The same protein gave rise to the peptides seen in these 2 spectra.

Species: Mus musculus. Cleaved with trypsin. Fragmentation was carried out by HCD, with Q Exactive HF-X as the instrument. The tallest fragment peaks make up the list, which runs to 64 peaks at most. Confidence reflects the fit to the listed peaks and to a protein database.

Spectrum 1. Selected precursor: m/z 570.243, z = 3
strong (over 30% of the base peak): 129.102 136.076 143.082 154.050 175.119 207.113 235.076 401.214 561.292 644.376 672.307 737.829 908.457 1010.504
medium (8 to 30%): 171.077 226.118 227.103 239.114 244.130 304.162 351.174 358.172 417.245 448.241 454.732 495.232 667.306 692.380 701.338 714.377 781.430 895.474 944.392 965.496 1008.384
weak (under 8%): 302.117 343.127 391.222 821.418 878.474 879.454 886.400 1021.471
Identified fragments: y_1 175.119; y_12++ 737.829; y_3 401.214; imm Y 136.076; y_11++ 672.307; b_2 235.076; b_2-CH4SO 171.077; y_5++ 351.174; y_2 304.162; y_5 701.338; b_9 1008.384; b_9-CH4SO 944.392; b_3-CH4SO 302.117
Putative IDs:
* SM[Oxidation]MGDREGQHYPER (firm)
Another precursor seems to contribute: KDNHNLIER [z=2] - b_2 244.130; b_3 358.172; y_3 417.245; b_4 495.232; y_5 644.376; y_6 781.430; y_7 895.474; y_8 1010.504

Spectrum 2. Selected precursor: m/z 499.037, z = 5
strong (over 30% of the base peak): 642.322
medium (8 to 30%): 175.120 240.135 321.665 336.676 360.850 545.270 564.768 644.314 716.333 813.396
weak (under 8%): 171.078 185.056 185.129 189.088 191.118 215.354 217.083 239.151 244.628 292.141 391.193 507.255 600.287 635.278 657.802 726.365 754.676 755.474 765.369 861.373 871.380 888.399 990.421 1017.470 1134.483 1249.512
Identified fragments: y_6 642.322; y_6++ 321.665; y_5 545.270; y_1 175.120; y_10++ 564.768; y_20+++ 716.333; y_11++ 600.287; TD internal 217.083; ST internal 189.088; ST-H2O internal 171.078; y_9++ 507.255; y_12++ 657.802; y_14++ 765.369; y_21+++ 754.676; y_3 391.193; y_4++ 244.628; b_16++ 861.373
Putative IDs:
* KTDDGSTEKSKDADDQKPGPSER (firm)

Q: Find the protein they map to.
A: Scaffold attachment factor B1 (Safb, D3YXK2).

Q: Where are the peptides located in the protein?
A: KTDDGSTEKSKDADDQKPGPSER (549-571), SMMGDREGQHYPER (792-805).

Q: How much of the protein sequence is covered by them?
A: In residues: 37 of 937, or 4%.